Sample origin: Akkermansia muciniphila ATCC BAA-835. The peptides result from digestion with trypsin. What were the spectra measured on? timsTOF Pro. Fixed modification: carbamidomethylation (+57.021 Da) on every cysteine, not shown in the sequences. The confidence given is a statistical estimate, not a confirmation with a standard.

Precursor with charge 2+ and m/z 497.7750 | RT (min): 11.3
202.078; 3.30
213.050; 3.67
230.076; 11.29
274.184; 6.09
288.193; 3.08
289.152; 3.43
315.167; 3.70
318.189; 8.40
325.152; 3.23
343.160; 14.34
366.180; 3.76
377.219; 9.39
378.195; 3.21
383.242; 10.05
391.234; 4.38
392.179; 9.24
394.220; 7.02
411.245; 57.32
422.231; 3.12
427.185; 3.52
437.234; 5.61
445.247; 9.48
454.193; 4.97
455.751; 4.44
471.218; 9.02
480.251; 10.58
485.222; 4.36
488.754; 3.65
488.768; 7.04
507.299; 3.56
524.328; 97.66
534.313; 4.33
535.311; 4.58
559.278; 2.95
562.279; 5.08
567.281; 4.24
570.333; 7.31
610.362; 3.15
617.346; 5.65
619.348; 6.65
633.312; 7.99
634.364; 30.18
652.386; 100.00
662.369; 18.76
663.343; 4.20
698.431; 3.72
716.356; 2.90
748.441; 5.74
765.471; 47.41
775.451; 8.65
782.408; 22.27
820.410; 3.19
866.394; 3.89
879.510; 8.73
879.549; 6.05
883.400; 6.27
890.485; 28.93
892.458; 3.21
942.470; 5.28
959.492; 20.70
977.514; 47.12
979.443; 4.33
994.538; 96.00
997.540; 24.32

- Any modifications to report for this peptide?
  No, there is none to report.

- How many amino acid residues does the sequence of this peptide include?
  Residues: 8.

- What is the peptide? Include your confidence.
  DNLQIHVR - 99%

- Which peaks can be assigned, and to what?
  274.184 [y2+], 411.245 [y3+], 524.328 [y4+], 652.386 [y5+], 765.471 [y6+], 383.242 [y6++], 879.510 [y7+], 230.076 [b2+], 343.160 [b3+], 471.218 [b4+], 394.220 [y3-NH3+], 507.299 [y4-NH3+], 748.441 [y6-NH3+], 213.050 [b2-NH3+], 325.152 [b3-H2O+], 454.193 [b4-NH3+], 567.281 [b5-NH3+], 315.167 [a3+], 488.768 [precursor-H2O++], 994.538 [precursor+]

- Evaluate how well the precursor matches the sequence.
  Error in ppm: -0.1 (calculated m/z 497.7751).

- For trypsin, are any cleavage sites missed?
  Missed sites: 0.

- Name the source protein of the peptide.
  Putative PTS IIA-like nitrogen-regulatory protein PtsN (Amuc_2048, B2UP87), residues 13 to 20.

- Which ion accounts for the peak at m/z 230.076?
  The peak at m/z 230.076 is assigned to b2+, which represents the first 2 residues (DN), charge 1+.